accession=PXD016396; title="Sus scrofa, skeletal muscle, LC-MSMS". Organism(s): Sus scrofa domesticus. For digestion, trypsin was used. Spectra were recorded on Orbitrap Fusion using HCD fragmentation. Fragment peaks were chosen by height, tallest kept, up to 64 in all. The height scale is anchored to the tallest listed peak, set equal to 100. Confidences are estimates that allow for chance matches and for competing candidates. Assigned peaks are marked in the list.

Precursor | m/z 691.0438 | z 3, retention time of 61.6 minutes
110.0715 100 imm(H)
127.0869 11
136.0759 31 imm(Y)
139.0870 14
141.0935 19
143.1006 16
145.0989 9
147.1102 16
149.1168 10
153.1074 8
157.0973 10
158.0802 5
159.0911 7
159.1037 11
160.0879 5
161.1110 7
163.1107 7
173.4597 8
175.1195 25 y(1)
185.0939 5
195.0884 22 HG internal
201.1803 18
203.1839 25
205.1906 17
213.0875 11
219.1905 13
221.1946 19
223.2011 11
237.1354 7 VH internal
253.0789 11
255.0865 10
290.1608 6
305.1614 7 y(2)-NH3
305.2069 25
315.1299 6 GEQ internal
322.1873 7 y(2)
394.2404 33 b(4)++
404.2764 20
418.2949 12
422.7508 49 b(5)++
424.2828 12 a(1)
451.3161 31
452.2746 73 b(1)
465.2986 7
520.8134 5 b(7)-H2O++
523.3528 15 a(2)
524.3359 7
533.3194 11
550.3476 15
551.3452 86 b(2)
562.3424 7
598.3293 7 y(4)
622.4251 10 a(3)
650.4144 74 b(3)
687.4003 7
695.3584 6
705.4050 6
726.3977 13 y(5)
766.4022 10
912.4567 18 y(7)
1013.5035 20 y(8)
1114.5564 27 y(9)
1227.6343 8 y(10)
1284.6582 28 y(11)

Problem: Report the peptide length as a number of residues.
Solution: A total of 15 residues.

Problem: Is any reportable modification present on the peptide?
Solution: Yes, the peptide is modified: an iTRAQ 8-plex tag on the N-terminus.

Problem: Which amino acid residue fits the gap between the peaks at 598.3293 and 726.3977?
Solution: It works out to 128.0684, which fits glutamine (Q) (residue mass 128.0586).

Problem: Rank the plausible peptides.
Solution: [iTRAQ8plex]-FVVHGLTTGEQYIFR
Conf.: very high
Other possibilities: none found

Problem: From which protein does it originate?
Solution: Myomesin 2 (MYOM2, A0A8D1E6J6), residues 691 to 705 (other genes whose proteins hold it: 2).

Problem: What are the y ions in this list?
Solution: y1, y2, y4, y5, y7, y8, y9, y10 and y11.

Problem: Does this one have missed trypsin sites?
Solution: It has none.